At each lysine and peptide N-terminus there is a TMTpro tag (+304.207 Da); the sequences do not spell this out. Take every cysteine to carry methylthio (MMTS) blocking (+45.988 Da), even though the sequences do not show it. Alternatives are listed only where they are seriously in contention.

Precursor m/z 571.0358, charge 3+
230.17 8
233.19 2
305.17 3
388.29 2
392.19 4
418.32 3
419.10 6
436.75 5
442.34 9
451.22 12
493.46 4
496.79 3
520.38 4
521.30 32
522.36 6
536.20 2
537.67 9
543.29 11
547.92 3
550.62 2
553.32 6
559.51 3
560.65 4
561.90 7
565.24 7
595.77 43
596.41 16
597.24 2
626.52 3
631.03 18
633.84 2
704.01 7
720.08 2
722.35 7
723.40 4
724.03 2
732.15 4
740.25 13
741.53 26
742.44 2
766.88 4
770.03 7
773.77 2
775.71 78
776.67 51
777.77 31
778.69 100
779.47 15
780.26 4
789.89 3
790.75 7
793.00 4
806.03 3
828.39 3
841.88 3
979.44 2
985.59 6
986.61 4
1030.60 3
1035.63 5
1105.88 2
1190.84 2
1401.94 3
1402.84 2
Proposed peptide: SEPPIKK (very likely)
Modifications: only the fixed ones
Mass error: -0.3 ppm
Share of listed intensity explained: 20%
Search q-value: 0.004
Observed mass: 1710.086 Da
Fragment matches: 392.19 (b1); 442.34 (y2^2); 451.22 (y1); 521.30 (b2); 522.36 (b2 iso1); 595.77 (y5^2); 631.03 (b6^2); 828.39 (b5); 1190.84 (y5)

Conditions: The sample originates from Homo sapiens. Sample details: strain: neuroblastoma cell line expressing inducible ALK-BirA*; material: cells; extract: streptavidin pull-down of biotinylated proteins. Proteolysis was carried out with trypsin. MS instrument: Orbitrap Fusion Lumos | fragmentation: CID. Fragment masses are of low resolution, good to about 0.5 m/z.